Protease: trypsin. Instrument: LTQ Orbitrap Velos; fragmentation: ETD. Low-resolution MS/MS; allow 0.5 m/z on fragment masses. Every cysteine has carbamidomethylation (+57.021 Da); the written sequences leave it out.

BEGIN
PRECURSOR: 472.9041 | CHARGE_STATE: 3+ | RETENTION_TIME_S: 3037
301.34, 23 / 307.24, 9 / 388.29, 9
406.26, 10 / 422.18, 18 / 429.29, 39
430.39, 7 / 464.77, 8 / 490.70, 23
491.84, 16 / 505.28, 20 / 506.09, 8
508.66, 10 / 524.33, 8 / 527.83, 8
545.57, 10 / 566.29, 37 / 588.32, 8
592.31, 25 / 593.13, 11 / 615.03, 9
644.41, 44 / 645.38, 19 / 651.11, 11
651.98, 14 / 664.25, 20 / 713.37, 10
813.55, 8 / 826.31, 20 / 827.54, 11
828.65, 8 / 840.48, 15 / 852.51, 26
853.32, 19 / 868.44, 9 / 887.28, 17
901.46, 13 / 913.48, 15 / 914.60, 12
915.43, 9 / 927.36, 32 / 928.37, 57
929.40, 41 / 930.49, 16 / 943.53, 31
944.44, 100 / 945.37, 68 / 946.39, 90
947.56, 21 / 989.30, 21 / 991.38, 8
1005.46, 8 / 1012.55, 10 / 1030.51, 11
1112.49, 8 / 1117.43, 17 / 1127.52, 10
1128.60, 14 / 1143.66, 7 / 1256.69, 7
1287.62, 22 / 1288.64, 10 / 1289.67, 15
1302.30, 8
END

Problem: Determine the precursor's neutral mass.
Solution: 1415.690 Da, calculated as (m/z − 1.00728) × 3.

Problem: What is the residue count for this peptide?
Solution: 12 amino acid residues.

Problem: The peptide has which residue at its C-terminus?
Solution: Lysine, i.e. K.

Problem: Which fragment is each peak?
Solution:
  406.26 z3 +DCK
  505.28 z4 +V
  592.31 z5 +S
  852.51 z7 +M(ox)L
  989.30 z8 +H
  1117.43 z9 +Q
  301.34 c3 +VIA
  429.29 c4 +Q
  566.29 c5 +H
  713.37 c6 +M(ox)
  826.31 c7 +L
  913.48 c8 +S
  1012.55 c9 +V
  1127.52 c10 +D
  1287.62 c11 +C
  644.41 c11(2+)

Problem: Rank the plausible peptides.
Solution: VIAQHM(ox)LSVDCK (confidence 0.99)

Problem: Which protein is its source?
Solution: Breast cancer anti-estrogen resistance protein 3 homolog (Bcar3, Q9QZK2), residues 546 to 557.

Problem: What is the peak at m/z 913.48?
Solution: Peak m/z 913.48 -> c8: the first 8 residues (VIAQHMLS), charge 1+.

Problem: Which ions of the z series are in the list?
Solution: z3, z4, z5, z7, z8 and z9.